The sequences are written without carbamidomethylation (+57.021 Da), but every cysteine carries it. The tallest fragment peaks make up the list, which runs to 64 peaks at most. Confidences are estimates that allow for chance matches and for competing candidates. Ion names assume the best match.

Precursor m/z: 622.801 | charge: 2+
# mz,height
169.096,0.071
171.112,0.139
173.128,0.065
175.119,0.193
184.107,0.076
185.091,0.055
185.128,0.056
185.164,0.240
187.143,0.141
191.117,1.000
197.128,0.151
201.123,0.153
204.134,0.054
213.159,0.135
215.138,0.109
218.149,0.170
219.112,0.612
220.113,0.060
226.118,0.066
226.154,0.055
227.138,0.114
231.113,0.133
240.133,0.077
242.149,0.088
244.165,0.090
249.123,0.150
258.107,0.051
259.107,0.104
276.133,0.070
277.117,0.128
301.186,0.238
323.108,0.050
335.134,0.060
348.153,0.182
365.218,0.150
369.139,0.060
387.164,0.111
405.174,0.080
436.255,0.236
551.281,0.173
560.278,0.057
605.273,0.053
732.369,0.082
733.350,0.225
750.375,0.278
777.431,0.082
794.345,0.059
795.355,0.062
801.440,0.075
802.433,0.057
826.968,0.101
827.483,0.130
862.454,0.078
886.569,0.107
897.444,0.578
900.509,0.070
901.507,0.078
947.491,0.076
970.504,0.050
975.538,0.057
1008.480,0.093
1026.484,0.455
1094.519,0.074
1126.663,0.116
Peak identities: 191.117 (a2); 201.123 (y2-NH3); 218.149 (y2); 219.112 (b2); 249.123 (internal FE-CO); 258.107 (internal ADA); 259.107 (internal FE-H2O); 276.133 (internal FQ); 277.117 (internal FE); 348.153 (b3); 365.218 (y3); 387.164 (internal EFQ-H2O); 405.174 (internal EFQ); 436.255 (y4); 551.281 (y5); 605.273 (b5-H2O); 732.369 (y7-H2O); 733.350 (y7-NH3); 750.375 (y7); 897.444 (y8); 1008.480 (y9-H2O); 1026.484 (y9)
Best candidate: AFEFQADAFAK
ID confidence: near certain
Modifications: none
Molecular formula: C59H81N13O17
Calculated mass: 1243.5873 Da
Cleavages seen: 7 of 10
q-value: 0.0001
Observed mass: 1243.587 Da
Order taken from the database: A1-F2, Q5-A6, A10-K11

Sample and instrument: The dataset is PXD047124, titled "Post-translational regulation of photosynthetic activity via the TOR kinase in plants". Species: Nicotiana benthamiana. Experimental condition: material: leaf; treatment: biotin labelling; extract: streptavidin enrichment of biotinylated proteins. Protein cleavage by trypsin. The instrument in this experiment was Q Exactive; ions were fragmented by HCD.